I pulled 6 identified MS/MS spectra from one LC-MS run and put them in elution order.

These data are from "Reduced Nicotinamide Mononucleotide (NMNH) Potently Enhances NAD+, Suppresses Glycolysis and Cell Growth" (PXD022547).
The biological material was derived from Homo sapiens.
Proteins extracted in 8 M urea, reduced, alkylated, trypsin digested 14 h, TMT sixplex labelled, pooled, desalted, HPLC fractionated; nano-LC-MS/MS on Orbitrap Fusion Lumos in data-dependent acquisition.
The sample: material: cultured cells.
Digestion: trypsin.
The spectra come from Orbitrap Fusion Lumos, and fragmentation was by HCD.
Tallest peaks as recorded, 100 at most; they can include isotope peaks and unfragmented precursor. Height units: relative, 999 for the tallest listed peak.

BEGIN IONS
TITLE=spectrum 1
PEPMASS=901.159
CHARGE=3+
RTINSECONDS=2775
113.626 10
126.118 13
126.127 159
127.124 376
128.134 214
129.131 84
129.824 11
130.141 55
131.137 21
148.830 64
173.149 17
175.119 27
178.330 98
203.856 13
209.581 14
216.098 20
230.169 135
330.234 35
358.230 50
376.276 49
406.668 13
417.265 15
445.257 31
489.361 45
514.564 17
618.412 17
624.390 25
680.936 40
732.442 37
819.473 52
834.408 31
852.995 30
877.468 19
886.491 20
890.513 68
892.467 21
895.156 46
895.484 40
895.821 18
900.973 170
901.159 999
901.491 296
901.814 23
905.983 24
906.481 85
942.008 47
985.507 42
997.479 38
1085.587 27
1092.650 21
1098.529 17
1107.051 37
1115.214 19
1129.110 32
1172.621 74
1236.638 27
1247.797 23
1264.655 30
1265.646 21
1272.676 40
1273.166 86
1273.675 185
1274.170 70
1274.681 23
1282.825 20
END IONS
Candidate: (tmt)-QSSSTNYTNELK(tmt)ASGGEIK(tmt) (0.99)
Modified residues: a TMT 6/10/11-plex tag on the N-terminus, a TMT 6/10/11-plex tag on K12 and a TMT 6/10/11-plex tag on K19 | Theoretical neutral mass: 2700.4539 Da | Organism: Homo sapiens
Peak labels:
y1: 376.276
y2: 489.361
y3: 618.412
y5: 732.442
y6: 819.473
y7: 890.513
y8: 1247.797
y8^2+: 624.390
y9^2+: 680.936
y12^2+: 852.995
y16^2+: 1085.587
y17^2+: 1129.110
y18^2+: 1172.621
b1: 358.230
b2: 445.257
b6: 834.408
b7: 997.479
b8: 1098.529
b12^2+: 906.481
b13^2+: 942.008
b14^2+: 985.507
b17^2+: 1107.051
a1: 330.234
a2: 417.265
precursor-H2O^3+: 895.156
precursor^3+: 901.159
int(TN): 216.098
tag ion: 230.169
reporter ion: 126.118
reporter ion: 126.127
reporter ion: 127.124
reporter ion: 128.134
reporter ion: 129.131
reporter ion: 130.141
reporter ion: 131.137
precursor-H2O^3+ M+1: 895.484
precursor-H2O^3+ M+2: 895.821
precursor^3+ M+1: 901.491

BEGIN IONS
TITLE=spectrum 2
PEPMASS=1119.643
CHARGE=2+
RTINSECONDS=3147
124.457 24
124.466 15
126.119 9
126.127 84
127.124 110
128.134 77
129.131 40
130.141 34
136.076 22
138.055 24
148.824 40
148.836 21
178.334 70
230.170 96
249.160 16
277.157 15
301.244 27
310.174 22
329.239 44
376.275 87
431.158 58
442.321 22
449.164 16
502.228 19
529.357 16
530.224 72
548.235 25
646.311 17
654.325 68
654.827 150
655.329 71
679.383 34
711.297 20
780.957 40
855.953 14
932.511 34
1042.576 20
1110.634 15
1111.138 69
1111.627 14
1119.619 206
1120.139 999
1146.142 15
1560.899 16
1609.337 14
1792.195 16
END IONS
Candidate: (tmt)-VISSIEQK(tmt)TDTSDK(tmt) (0.90)
Modified residues: a TMT 6/10/11-plex tag on the N-terminus, a TMT 6/10/11-plex tag on K8 and a TMT 6/10/11-plex tag on K14 | Theoretical neutral mass: 2237.2723 Da | Organism: Homo sapiens
Peak labels:
y1: 376.275
y4: 679.383
b1: 329.239
b2: 442.321
b3: 529.357
a1: 301.244
precursor-H2O^2+: 1110.634
precursor-NH3^2+: 1111.138
tag ion: 230.170
reporter ion: 126.119
reporter ion: 126.127
reporter ion: 127.124
reporter ion: 128.134
reporter ion: 129.131
reporter ion: 130.141

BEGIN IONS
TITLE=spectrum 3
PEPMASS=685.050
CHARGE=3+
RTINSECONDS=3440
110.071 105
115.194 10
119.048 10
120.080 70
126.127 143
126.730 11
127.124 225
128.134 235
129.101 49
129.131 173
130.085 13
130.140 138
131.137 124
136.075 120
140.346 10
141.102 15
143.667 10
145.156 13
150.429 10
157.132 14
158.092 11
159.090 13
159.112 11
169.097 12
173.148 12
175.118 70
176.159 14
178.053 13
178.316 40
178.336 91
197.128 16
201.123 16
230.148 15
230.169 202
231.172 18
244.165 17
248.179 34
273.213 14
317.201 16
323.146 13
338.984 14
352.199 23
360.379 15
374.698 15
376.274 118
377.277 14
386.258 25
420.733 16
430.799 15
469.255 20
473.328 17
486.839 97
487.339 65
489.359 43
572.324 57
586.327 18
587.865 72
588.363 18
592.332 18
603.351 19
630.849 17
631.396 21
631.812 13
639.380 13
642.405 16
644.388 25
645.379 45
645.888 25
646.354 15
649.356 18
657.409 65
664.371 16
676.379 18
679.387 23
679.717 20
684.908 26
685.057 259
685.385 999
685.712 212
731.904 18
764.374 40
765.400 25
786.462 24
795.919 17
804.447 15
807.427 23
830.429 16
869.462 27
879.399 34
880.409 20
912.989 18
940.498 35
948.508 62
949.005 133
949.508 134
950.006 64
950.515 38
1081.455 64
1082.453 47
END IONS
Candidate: (tmt)-SFQGDDSDLLLK(tmt)TR (0.99)
Modified residues: a TMT 6/10/11-plex tag on the N-terminus and a TMT 6/10/11-plex tag on K12 | Theoretical neutral mass: 2052.1257 Da | Organism: Homo sapiens
Peak labels:
y1: 175.118
y6^2+: 486.839
y8^2+: 587.865
y9^2+: 645.379
b1: 317.201
b3: 592.332
b4: 649.356
b5: 764.374
b6: 879.399
b8: 1081.455
y1-NH3: 158.092
immonium F: 120.080
tag ion: 230.169
reporter ion: 126.127
reporter ion: 127.124
reporter ion: 128.134
reporter ion: 129.131
reporter ion: 130.140
reporter ion: 131.137
tag ion M+1: 231.172
y6^2+ M+1: 487.339
y8^2+ M+1: 588.363
b6 M+1: 880.409
b8 M+1: 1082.453

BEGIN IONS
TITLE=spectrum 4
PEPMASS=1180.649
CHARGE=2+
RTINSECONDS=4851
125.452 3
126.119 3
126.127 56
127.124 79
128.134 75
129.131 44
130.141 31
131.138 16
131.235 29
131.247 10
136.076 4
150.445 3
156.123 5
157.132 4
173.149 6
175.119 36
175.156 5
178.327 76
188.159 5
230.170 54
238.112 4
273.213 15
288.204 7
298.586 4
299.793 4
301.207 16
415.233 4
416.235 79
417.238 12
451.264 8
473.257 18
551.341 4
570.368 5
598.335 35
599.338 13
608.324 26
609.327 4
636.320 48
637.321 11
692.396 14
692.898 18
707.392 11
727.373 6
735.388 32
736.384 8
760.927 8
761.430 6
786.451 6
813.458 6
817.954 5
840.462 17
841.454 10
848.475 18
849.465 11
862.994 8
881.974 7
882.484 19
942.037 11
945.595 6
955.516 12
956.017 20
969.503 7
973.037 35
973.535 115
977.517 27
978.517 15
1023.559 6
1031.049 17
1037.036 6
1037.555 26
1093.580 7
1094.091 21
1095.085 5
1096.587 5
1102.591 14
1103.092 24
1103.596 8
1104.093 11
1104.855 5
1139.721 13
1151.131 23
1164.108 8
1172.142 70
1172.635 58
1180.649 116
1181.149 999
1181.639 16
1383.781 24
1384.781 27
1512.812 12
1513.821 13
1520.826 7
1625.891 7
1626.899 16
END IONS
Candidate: (tmt)-ADGYVLEGK(tmt)ELEFYLR (0.99)
Modified residues: a TMT 6/10/11-plex tag on the N-terminus and a TMT 6/10/11-plex tag on K9 | Theoretical neutral mass: 2359.2829 Da | Organism: Homo sapiens
Peak labels:
y1: 175.119
y2: 288.204
y3: 451.264
y4: 598.335
y5: 727.373
y6: 840.462
y7: 969.503
y9: 1383.781
y9^2+: 692.396
y10: 1512.812
y11: 1625.891
y11^2+: 813.458
y12^2+: 862.994
y14^2+: 973.037
b1: 301.207
b2: 416.235
b3: 473.257
b4: 636.320
b5: 735.388
b6: 848.475
b7: 977.517
b10: 1520.826
b10^2+: 760.927
b12^2+: 881.974
b13^2+: 955.516
b15^2+: 1093.580
a1: 273.213
a4: 608.324
a5: 707.392
precursor-NH3^2+: 1172.142
precursor^2+: 1180.649
immonium Y: 136.076
tag ion: 230.170
reporter ion: 126.119
reporter ion: 126.127
reporter ion: 127.124
reporter ion: 128.134
reporter ion: 129.131
reporter ion: 130.141
reporter ion: 131.138
b2 M+1: 417.238
y4 M+1: 599.338
a4 M+1: 609.327
b4 M+1: 637.321
y9^2+ M+1: 692.898
b10^2+ M+1: 761.430
b13^2+ M+1: 956.017
b7 M+1: 978.517
precursor-NH3^2+ M+1: 1172.635
y9 M+1: 1384.781
y10 M+1: 1513.821

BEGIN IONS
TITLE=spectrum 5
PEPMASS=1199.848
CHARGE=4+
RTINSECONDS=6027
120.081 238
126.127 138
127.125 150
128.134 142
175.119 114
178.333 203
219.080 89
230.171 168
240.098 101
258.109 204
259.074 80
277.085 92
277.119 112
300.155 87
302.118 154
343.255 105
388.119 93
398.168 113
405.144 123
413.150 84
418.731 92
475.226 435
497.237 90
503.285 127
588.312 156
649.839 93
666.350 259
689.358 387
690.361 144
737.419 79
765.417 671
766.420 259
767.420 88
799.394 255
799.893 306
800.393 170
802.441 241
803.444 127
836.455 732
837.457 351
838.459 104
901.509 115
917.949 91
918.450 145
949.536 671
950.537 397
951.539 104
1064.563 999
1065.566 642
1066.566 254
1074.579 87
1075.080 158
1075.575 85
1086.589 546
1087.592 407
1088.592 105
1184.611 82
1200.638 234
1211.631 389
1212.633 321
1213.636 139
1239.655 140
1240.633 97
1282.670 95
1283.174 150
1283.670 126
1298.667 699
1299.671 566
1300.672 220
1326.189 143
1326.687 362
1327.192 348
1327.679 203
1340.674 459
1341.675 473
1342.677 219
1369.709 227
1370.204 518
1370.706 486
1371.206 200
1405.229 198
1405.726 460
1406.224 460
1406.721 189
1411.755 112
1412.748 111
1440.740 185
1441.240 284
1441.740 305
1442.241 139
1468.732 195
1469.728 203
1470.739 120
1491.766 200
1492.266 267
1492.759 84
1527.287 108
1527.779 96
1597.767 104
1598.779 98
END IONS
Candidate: (tmt)-LC(cam)YVALDFEQEM(ox)ATAASSSSLEK(tmt)SYELPDGQVITIGNER (0.99)
Modified residues: a TMT 6/10/11-plex tag on the N-terminus, carbamidomethylation on C2, oxidation on M12 and a TMT 6/10/11-plex tag on K23 | Theoretical neutral mass: 4795.3614 Da
Peak labels:
y1: 175.119
y4: 475.226
y5: 588.312
y6: 689.358
y7: 802.441
y8: 901.509
y10: 1086.589
y12: 1298.667
y12^2+: 649.839
y13: 1411.755
y17^2+: 1074.579
y21^2+: 1282.670
y22^2+: 1326.189
y23^2+: 1369.709
y24^2+: 1405.229
y25^2+: 1440.740
b1: 343.255
b2: 503.285
b3: 666.350
b4: 765.417
b5: 836.455
b6: 949.536
b7: 1064.563
b8: 1211.631
b9: 1340.674
b10: 1468.732
b11: 1597.767
a4: 737.419
int(M(ox)A): 219.080
int(EQ-H2O): 240.098
int(EQ): 258.109
int(EM(ox)-H2O): 259.074
int(EM(ox)): 277.085
int(FE): 277.119
int(ALD): 300.155
int(PDGQ): 398.168
int(QEM(ox)): 405.144
int(PDGQV): 497.237
immonium F: 120.081
tag ion: 230.171
reporter ion: 126.127
reporter ion: 127.125
reporter ion: 128.134
y6 M+1: 690.361
b4 M+1: 766.420
b4 M+2: 767.420
y7 M+1: 803.444
b5 M+1: 837.457
b5 M+2: 838.459
b6 M+1: 950.537
b6 M+2: 951.539
b7 M+1: 1065.566
b7 M+2: 1066.566
y17^2+ M+1: 1075.080
y17^2+ M+2: 1075.575
y10 M+1: 1087.592
y10 M+2: 1088.592
b8 M+1: 1212.633
b8 M+2: 1213.636
y21^2+ M+1: 1283.174
y21^2+ M+2: 1283.670
y12 M+1: 1299.671
y12 M+2: 1300.672
y22^2+ M+1: 1326.687
y22^2+ M+2: 1327.192
b9 M+1: 1341.675
b9 M+2: 1342.677
y23^2+ M+1: 1370.204
y23^2+ M+2: 1370.706
y23^2+ M+3: 1371.206
y24^2+ M+1: 1405.726
y24^2+ M+2: 1406.224
y24^2+ M+3: 1406.721
y13 M+1: 1412.748
y25^2+ M+1: 1441.240
y25^2+ M+2: 1441.740
y25^2+ M+3: 1442.241
b10 M+1: 1469.728
b10 M+2: 1470.739
b11 M+1: 1598.779

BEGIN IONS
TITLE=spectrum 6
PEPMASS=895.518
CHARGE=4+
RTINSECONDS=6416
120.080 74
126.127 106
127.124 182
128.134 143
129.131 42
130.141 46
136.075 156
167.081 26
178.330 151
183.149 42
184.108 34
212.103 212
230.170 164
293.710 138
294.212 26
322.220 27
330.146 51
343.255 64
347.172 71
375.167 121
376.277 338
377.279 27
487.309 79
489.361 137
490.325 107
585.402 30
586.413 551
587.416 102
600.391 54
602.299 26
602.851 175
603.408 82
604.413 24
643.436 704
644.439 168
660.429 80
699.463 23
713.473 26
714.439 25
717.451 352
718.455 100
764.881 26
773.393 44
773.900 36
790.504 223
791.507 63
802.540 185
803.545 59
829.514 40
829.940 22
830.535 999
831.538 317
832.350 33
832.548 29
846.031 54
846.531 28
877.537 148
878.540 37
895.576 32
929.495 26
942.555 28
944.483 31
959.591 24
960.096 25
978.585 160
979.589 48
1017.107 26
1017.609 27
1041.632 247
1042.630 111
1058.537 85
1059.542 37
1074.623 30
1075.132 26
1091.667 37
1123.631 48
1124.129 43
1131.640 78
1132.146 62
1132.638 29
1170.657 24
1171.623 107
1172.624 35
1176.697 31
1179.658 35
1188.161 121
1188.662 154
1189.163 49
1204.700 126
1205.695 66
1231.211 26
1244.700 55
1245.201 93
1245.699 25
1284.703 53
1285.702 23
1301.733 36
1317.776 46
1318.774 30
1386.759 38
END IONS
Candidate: (tmt)-LFIGGLPNYLNDDQVK(tmt)ELLTSFGPLK(tmt) (0.99)
Modified residues: a TMT 6/10/11-plex tag on the N-terminus, a TMT 6/10/11-plex tag on K16 and a TMT 6/10/11-plex tag on K26 | Theoretical neutral mass: 3578.0368 Da | Organism: Homo sapiens
Peak labels:
y1: 376.277
y2: 489.361
y3: 586.413
y3^2+: 293.710
y4: 643.436
y4^2+: 322.220
y5: 790.504
y6: 877.537
y7: 978.585
y8: 1091.667
y11^2+: 846.031
y13^2+: 959.591
y14^2+: 1017.107
y15^2+: 1074.623
y16^2+: 1131.640
b1: 343.255
b2: 490.325
b3: 603.408
b4: 660.429
b5: 717.451
b6: 830.535
b8: 1041.632
b9: 1204.700
b10: 1317.776
b16^2+: 1123.631
b17^2+: 1188.161
b18^2+: 1244.700
b3-H2O: 585.402
b21-NH3^2+: 1386.759
a6: 802.540
a9: 1176.697
int(PN-CO): 184.108
int(PN): 212.103
int(PNY): 375.167
int(K(tmt)E): 487.309
int(K(tmt)EL): 600.391
int(VK(tmt)EL): 699.463
int(K(tmt)ELL): 713.473
int(QVK(tmt)E): 714.439
immonium F: 120.080
immonium Y: 136.075
tag ion: 230.170
reporter ion: 126.127
reporter ion: 127.124
reporter ion: 128.134
reporter ion: 129.131
reporter ion: 130.141
y3^2+ M+1: 294.212
y1 M+1: 377.279
y3 M+1: 587.416
b3 M+1: 604.413
y4 M+1: 644.439
b5 M+1: 718.455
y5 M+1: 791.507
a6 M+1: 803.545
b6 M+1: 831.538
b6 M+2: 832.548
y11^2+ M+1: 846.531
y6 M+1: 878.540
y13^2+ M+1: 960.096
y7 M+1: 979.589
y14^2+ M+1: 1017.609
b8 M+1: 1042.630
y15^2+ M+1: 1075.132
b16^2+ M+1: 1124.129
y16^2+ M+1: 1132.146
y16^2+ M+2: 1132.638
b17^2+ M+1: 1188.662
b17^2+ M+2: 1189.163
b9 M+1: 1205.695
b18^2+ M+1: 1245.201
b18^2+ M+2: 1245.699
b10 M+1: 1318.774